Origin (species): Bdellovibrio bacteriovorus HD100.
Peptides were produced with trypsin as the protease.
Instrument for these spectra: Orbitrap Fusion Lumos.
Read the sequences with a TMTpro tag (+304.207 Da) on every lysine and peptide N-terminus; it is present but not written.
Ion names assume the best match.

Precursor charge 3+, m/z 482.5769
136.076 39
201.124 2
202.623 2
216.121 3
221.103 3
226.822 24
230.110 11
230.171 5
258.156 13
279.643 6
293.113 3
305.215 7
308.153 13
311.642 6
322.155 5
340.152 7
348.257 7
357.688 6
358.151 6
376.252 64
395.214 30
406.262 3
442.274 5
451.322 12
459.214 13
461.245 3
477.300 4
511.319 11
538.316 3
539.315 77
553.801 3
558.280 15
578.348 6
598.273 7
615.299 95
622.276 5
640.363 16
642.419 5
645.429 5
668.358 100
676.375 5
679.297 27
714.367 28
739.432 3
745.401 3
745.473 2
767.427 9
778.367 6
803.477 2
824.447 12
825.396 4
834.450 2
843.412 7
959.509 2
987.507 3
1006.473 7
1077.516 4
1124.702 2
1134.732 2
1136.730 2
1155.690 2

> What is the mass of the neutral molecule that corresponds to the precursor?
It comes to 1444.709 Da, via (m/z − 1.00728) × 3.

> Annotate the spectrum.
y2	322.155
y3	459.214
y3++	230.110
y4	622.276
y4++	311.642
y5	679.297
y5++	340.152
y6	778.367
b1	376.252
b2	539.315
b3	668.358
b4	767.427
b5	824.447
b6	987.507
y2-CH4SO	258.156
y3-CH4SO	395.214
y4-CH4SO	558.280
y4-CH4SO++	279.643
y5-CH4SO	615.299
y5-CH4SO++	308.153
y6-CH4SO	714.367
y7-CH4SO	843.412
y8-CH4SO	1006.473
a1	348.257
a2	511.319
a3	640.363
a4	739.432
a6	959.509
prec-CH4SO+++	461.245
internal YE	293.113
internal GYH	358.151
imm. Y	136.076
whole tag	305.215

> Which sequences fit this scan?
1) AYEVGYHM[Oxidation]R, probability 99%

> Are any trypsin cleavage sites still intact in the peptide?
There are none.

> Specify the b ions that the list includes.
b1, b2, b3, b4, b5 and b6.